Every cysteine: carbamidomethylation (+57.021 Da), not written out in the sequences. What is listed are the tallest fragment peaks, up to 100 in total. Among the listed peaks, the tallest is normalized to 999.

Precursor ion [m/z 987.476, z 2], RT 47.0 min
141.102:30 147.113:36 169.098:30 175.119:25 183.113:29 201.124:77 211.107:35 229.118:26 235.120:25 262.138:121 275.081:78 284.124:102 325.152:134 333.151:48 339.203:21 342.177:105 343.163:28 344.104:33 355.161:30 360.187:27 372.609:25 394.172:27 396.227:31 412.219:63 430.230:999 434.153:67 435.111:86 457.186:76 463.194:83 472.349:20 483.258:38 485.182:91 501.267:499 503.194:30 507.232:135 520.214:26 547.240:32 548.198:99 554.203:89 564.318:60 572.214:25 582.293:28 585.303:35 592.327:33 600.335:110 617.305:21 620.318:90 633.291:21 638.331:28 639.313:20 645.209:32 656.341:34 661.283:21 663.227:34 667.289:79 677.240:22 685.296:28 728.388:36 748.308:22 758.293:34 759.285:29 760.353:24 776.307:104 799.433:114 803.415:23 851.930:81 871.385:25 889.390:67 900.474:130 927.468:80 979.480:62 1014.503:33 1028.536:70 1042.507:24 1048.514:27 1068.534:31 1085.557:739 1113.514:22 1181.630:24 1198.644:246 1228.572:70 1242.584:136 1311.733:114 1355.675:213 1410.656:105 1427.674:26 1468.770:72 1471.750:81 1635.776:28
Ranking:
1. EVNCCLIGQTAQVAPADK - very high, 99%
Modified residues: only the fixed ones; Bond coverage: 15 of 17; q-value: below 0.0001; Protein: thymidine phosphorylase (pdp, Q1D0H5)
Assignments: internal AP-CO = 141.102, y1 = 147.113, internal AP = 169.098, a2 = 201.124, b2-H2O = 211.107, b2 = 229.118, y2 = 262.138, internal NC = 275.081, internal PAD = 284.124, b3-H2O = 325.152, internal VAPA = 339.203, b3 = 343.163, internal APAD = 355.161, internal QVAP = 396.227, y4-H2O = 412.219, y4 = 430.230, internal CCL = 434.153, internal NCC = 435.111, y5-H2O = 483.258, b4-H2O = 485.182, y5 = 501.267, b4 = 503.194, internal CCLI = 547.240, internal NCCL = 548.198, y6 = 600.335, b5-H2O = 645.209, b5 = 663.227, y7 = 728.388, a6 = 748.308, b6-H2O = 758.293, b6-NH3 = 759.285, b6 = 776.307, y8 = 799.433, b7-H2O = 871.385, b7 = 889.390, y9 = 900.474, y10 = 1028.536, y11-NH3 = 1068.534, y11 = 1085.557, y12 = 1198.644, y13 = 1311.733, y14 = 1471.750
Likely interfering peptide: ASNPHILNNSPPLNMEAR, 2+, precursor 987.99. Ions: y1 = 175.119, b5 = 507.232, b6 = 620.318, y8 = 927.468, y9 = 1014.503, b10 = 1048.514, y11 = 1242.584, y12 = 1355.675

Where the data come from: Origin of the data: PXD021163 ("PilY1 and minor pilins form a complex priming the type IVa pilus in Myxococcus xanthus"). Species: Myxococcus xanthus DK 1622. Sample conditions: strain: DK1622 derivative. Proteins were proteolysed with trypsin. Spectra were acquired on Q Exactive.